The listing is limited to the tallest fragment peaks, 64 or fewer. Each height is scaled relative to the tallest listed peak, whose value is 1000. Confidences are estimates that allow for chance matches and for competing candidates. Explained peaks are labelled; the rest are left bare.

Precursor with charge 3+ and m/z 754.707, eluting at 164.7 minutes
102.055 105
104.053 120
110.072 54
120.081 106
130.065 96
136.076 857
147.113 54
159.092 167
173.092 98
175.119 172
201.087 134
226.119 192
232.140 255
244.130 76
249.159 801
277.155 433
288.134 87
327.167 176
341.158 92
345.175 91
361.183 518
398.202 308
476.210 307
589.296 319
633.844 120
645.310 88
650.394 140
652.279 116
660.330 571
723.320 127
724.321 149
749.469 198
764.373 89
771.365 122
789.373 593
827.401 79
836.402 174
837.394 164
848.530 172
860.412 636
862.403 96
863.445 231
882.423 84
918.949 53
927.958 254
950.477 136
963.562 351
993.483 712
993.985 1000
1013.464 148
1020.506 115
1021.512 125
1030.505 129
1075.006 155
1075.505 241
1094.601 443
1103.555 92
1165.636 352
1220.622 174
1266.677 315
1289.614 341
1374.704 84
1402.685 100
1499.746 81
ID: unassigned

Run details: Protein cleavage by trypsin. The spectra were recorded on Q Exactive.